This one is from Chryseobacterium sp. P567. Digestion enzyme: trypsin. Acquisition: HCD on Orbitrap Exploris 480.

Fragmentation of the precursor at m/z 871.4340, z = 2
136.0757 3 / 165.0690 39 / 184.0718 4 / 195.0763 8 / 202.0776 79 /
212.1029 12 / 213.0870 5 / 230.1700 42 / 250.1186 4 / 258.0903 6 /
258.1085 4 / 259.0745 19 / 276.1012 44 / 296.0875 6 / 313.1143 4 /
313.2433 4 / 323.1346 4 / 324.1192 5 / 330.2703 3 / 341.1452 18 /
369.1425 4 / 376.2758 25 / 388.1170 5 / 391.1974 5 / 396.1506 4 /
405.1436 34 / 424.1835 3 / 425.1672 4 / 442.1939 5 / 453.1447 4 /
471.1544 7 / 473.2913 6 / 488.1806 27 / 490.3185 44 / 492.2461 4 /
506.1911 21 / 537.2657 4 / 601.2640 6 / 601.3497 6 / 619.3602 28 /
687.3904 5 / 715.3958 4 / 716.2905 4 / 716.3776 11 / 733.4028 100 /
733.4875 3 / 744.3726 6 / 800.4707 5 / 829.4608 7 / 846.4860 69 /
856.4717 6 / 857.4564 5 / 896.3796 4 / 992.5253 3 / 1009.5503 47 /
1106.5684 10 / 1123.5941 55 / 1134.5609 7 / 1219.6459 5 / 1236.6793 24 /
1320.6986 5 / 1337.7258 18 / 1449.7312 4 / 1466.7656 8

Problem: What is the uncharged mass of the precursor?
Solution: Evaluating 2 × (m/z − 1.00728) gives 1740.853 Da.

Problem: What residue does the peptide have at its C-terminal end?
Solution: Lysine [K].

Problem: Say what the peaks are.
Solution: 376.2758 is y1 +K[TMT6plex], 490.3185 is y2 +N, 619.3602 is y3 +E, 733.4028 is y4 +N, 846.4860 is y5 +I, 1009.5503 is y6 +Y, 1123.5941 is y7 +N, 1236.6793 is y8 +L, 1337.7258 is y9 +T, 1466.7656 is y10 +E, 276.1012 is b2 +M[Oxidation]Q, 405.1436 is b3 +E, 506.1911 is b4 +T, 896.3796 is b7 +LNY, 473.2913 is y2-NH3, 601.3497 is y3-H2O, 715.3958 is y4-H2O, 716.3776 is y4-NH3, 829.4608 is y5-NH3, 992.5253 is y6-NH3, 1106.5684 is y7-NH3, 1219.6459 is y8-NH3, 1320.6986 is y9-NH3, 1449.7312 is y10-NH3, 212.1029 is b2-CH4SO, 258.0903 is b2-H2O, 259.0745 is b2-NH3, 341.1452 is b3-CH4SO, 388.1170 is b3-NH3, 442.1939 is b4-CH4SO, 488.1806 is b4-H2O, 601.2640 is b5-H2O, 716.2905 is b6-NH3, 258.1085 is internal-QE, 391.1974 is internal-LNY, 492.2461 is internal-TLNY, 136.0757 is Imm-Y, 230.1700 is tag ion

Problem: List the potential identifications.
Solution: M[Oxidation]QETLNYINENK[TMT6plex]
Estimated probability: 99%
Lower-ranked matches: none

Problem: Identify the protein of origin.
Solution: Peptidase dimerization domain protein (AOB46_13025, A0A0N1KSZ0, Chryseobacterium indologenes), residues 1 to 12 (not unique: other genes encoding it, 1).

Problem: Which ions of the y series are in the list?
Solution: y1, y2, y3, y4, y5, y6, y7, y8, y9 and y10.

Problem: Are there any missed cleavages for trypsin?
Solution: Zero missed sites.